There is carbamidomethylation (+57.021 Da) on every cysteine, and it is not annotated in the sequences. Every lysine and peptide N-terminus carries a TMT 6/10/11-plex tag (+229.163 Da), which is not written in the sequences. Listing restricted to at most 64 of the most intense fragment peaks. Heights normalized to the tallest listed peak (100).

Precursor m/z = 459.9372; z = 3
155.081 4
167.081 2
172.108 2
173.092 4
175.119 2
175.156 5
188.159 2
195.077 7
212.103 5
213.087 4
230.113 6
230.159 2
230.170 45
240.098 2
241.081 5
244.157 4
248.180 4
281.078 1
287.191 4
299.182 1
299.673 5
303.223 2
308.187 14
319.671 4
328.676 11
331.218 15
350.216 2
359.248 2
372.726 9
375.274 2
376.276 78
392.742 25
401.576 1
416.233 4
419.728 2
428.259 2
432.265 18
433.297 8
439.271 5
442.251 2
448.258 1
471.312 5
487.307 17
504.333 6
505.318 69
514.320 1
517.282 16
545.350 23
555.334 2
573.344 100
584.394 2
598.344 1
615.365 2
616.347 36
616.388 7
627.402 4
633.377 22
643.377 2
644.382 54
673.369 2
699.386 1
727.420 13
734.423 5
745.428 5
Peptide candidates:
* TELATQEK: near certain
Modifications: only the fixed ones
Monoisotopic mass: 1376.7917 Da
Mass error: -1.4 ppm
Taxon: Homo sapiens
Observed mass: 1376.790 Da
Residues whose order the peaks leave open: E2-L3
Marked peaks: 376.28 (y1+); 505.32 (y2+); 633.38 (y3+); 734.42 (y4+); 331.22 (b1+); 573.34 (b3+); 644.38 (b4+); 745.43 (b5+); 359.25 (y1-NH3+); 487.31 (y2-H2O+); 244.16 (y2-H2O++); 615.37 (y3-H2O+); 616.35 (y3-NH3+); 308.19 (y3-H2O++); 442.25 (b2-H2O+); 555.33 (b3-H2O+); 727.42 (b5-H2O+); 303.22 (a1+); 432.27 (a2+); 545.35 (a3+); 616.39 (a4+); 155.08 (int AT-H2O); 173.09 (int AT); 212.10 (int TQ-H2O); 230.11 (int TQ); 230.17 (tag ion)

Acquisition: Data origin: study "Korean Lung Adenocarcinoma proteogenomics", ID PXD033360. Sample origin: Homo sapiens. The sample: material: lung tissue; clinical group: never-smoker lung adenocarcinoma without EGFR or ALK alteration; extract: tryptic peptides, high-pH reversed-phase fraction, global proteome; fraction: 7. For digestion, trypsin was used. The instrument in this experiment was Q Exactive; ions were fragmented by HCD.